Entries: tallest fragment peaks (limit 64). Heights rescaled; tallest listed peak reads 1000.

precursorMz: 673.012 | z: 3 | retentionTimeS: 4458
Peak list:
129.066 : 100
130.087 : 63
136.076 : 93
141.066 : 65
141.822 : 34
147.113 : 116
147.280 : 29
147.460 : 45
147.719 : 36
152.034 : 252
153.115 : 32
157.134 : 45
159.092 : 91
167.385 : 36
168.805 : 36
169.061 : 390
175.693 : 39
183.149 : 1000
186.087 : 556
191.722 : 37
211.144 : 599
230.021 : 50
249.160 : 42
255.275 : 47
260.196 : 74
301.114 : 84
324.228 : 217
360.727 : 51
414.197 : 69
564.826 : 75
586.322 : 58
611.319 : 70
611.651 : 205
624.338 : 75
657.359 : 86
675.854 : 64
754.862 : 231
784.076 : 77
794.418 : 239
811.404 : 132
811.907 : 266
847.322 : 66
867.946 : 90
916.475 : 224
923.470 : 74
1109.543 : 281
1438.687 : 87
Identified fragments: y1-NH3 at 130.087, imm(Y) at 136.076, y1 at 147.113, imm(W) at 159.092, b2-NH3 at 169.061, PI-CO internal at 183.149, b2 at 186.087, PI internal at 211.144, y2 at 260.196, AND internal at 301.114, PIL internal at 324.228, LAND internal at 414.197, y4 at 586.322, y15+++ at 611.319, PILAND internal at 624.338, y5 at 657.359, y12++ at 754.862, y6 at 794.418, y13++ at 811.404, y14++ at 867.946, y15++ at 916.475, y7 at 923.470, y8 at 1109.543
Peptide: GQPILANDVWEHAYYLK [secure]
Modifications: none
Calculated monoisotopic mass: 2016.0105 Da
Share of listed intensity explained: 73%
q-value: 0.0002
Species: Candidatus Thiodictyon
Residues the ladder does not order: G1-Q2, A6-V9

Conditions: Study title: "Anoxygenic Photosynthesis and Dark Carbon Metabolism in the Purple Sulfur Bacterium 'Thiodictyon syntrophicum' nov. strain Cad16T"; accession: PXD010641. The material is from Candidatus Thiodictyon syntrophicum str. Cad16. The sample: strain: Cad16T; genome: GCA_002813775.1; material: cells from in situ dialysis bag culture; medium: autotrophic Pfennig's medium II; setting: Lake Cadagno chemocline, in situ. Proteolysis was carried out with trypsin. Measured on Q Exactive (HCD).